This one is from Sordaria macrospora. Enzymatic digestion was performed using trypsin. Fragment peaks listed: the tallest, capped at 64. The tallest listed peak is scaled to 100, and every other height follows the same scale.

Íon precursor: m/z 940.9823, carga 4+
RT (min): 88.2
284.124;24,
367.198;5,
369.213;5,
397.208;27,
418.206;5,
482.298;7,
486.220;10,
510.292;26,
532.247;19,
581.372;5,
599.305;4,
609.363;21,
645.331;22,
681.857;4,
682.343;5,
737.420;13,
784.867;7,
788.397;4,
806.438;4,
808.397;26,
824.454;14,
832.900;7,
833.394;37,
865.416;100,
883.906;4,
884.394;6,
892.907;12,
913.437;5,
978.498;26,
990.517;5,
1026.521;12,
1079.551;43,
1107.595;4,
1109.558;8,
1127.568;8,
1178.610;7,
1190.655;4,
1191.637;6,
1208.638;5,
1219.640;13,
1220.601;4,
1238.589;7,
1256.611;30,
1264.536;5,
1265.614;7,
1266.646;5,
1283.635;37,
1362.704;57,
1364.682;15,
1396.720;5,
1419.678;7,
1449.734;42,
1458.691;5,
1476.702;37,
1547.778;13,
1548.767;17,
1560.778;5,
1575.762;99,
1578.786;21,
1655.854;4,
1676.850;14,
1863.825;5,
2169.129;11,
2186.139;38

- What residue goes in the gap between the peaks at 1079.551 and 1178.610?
  Between the peaks lies a gap of 99.059, matching valine (V), for which the residue mass is 99.068.

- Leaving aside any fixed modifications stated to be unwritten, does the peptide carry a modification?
  Modifications to report: none.

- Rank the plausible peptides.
  VIDQDGREITEYGVPGELLVQSPSVTLGYLNNER
Match confidence: 0.99

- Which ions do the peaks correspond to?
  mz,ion
284.124,internal PGE
397.208,internal PGEL
418.206,y3
510.292,internal PGELL
532.247,y4
609.363,internal PGELLV
645.331,y5
681.857,y12 2+
788.397,b14 2+
808.397,y6
865.416,y7
913.437,b8
978.498,y8
1026.521,b9
1079.551,y9
1109.558,b10-H2O
1127.568,b10
1178.610,y10
1238.589,b11-H2O
1256.611,b11
1283.635,b24-NH3 2+
1362.704,y12
1419.678,b12
1449.734,y13
1458.691,b13-H2O
1476.702,b13
1547.778,a14
1560.778,y14-NH3
1575.762,b14
1676.850,y15
2169.129,y20-NH3
2186.139,y20

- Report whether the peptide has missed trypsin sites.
  Count: 1. Location: after R7.